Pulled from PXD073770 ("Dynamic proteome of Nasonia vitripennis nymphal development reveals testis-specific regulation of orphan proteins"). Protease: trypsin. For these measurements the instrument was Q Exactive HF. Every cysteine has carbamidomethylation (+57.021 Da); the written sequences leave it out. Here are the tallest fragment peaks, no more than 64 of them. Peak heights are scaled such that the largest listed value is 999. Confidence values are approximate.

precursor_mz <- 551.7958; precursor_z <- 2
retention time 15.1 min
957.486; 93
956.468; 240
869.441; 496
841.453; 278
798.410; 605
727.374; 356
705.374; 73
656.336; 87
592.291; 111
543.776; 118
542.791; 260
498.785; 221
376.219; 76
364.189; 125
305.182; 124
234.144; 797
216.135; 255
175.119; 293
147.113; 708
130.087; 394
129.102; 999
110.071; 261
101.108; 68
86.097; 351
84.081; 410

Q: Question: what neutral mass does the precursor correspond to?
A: 1101.577 Da = 2 × (m/z − 1.00728).

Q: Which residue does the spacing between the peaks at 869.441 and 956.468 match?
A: The two peaks differ by 87.027; this matches serine (S), residue mass 87.032.

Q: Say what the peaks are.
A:
147.113 → y1
234.144 → y2
305.182 → y3
376.219 → y4
656.336 → b6
727.374 → b7
364.189 → b7++
798.410 → b8
869.441 → b9
956.468 → b10
129.102 → y1-H2O
130.087 → y1-NH3
216.135 → y2-H2O
841.453 → a9
542.791 → precursor-H2O++
84.081 → Imm-K-NH3
86.097 → Imm-L/I
101.108 → Imm-K

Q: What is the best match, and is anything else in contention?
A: AARDELAAASK
ID confidence: near certain, 99%
Other contenders: none in contention

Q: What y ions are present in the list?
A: y1, y2, y3 and y4.

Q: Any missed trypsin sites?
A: The enzyme failed to cut after R3, giving a count of 1.

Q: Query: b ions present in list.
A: b6, b7, b8, b9 and b10.

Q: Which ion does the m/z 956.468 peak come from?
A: Assignment for m/z 956.468: b10, i.e. the first 10 residues (AARDELAAAS), charge 1+.